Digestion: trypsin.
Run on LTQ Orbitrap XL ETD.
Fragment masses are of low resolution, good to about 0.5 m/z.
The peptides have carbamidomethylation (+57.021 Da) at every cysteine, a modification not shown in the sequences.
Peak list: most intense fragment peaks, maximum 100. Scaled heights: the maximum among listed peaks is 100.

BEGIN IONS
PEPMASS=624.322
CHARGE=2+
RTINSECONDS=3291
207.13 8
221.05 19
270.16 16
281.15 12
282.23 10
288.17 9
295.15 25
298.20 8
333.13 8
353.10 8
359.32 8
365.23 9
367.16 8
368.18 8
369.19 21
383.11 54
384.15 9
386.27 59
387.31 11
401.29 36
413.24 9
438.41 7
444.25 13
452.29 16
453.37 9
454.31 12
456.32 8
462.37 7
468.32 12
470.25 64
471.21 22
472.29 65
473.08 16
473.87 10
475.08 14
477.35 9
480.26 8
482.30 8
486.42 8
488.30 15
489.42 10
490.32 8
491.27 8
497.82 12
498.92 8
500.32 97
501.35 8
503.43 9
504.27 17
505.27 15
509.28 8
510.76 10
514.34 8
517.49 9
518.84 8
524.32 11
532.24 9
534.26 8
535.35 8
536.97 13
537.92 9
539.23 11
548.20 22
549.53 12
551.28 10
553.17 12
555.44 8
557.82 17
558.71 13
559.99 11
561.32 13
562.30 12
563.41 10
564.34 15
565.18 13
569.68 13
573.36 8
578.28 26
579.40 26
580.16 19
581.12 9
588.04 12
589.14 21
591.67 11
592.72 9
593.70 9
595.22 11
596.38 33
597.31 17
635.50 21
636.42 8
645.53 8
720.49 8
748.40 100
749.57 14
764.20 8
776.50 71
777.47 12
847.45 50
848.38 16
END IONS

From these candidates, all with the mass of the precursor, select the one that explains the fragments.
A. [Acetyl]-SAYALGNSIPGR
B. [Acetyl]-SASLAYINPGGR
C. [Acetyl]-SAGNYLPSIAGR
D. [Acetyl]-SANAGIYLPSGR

(B)
Count of matched b and y ions: 3 for A, 11 for B, 5 for C and 3 for D.

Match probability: 0.99
Assignments: y4 = 386.27 | y5 = 500.32 | y7 = 776.50 | y8 = 847.45 | b3 = 288.17 | b4 = 401.29 | b5 = 472.29 | b7 = 748.40 | y4-NH3 = 369.19 | y5-H2O = 482.30 | y6-NH3 = 596.38 | b3-H2O = 270.16 | b5-H2O = 454.31 | a5 = 444.25 | y4 M+1 = 387.31 | y5 M+1 = 501.35 | b7 M+1 = 749.57 | y7 M+1 = 777.47 | y8 M+1 = 848.38